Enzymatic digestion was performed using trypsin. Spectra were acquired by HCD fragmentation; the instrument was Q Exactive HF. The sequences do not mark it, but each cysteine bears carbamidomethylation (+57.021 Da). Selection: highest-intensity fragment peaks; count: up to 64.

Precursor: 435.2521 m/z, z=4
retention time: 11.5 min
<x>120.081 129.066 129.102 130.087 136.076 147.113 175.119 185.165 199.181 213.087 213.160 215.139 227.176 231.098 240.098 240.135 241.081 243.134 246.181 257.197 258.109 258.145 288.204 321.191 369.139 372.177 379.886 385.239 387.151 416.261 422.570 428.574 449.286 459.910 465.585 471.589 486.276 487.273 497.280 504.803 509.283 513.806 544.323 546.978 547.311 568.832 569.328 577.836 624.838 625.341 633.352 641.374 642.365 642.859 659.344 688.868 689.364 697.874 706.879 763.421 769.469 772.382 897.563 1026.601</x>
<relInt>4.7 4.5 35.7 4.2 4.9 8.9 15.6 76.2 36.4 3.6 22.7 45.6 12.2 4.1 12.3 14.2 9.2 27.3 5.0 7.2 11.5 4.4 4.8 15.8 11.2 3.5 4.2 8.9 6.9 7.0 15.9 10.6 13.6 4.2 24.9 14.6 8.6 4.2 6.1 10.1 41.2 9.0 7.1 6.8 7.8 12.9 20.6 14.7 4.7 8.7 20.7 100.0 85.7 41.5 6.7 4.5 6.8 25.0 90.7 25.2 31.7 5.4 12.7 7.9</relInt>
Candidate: VLLEEQEKKPQQLR
ID confidence: near certain
Formula: C76H132N22O24
Monoisotopic mass: 1736.9785 Da
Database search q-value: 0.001
Neutral mass: 1736.979 Da
Residues whose order the peaks leave open: none
Fragment matches: y1 175.119 | a2 185.165 | int(LL-CO) 199.181 | b2 213.160 | int(LE-CO) 215.139 | int(LL) 227.176 | int(EQ-H2O) 240.098 | int(EK-H2O) 240.135 | int(LE) 243.134 | int(KK) 257.197 | int(EQ) 258.109 | int(EK) 258.145 | y2 288.204 | y5²⁺ 321.191 | int(EEQ-H2O) 369.139 | int(LEE) 372.177 | y6²⁺ 385.239 | int(EEQ) 387.151 | y3 416.261 | y10³⁺ 428.574 | y7²⁺ 449.286 | y11³⁺ 471.589 | y8-H2O²⁺ 504.803 | y12³⁺ 509.283 | y8²⁺ 513.806 | y4 544.323 | y13³⁺ 546.978 | y13³⁺ isotope 547.311 | y9-H2O²⁺ 568.832 | y9-NH3²⁺ 569.328 | y9²⁺ 577.836 | y10-H2O²⁺ 633.352 | y5 641.374 | y11-H2O²⁺ 697.874 | y11²⁺ 706.879 | y12²⁺ 763.421 | y6 769.469 | y7 897.563 | y8 1026.601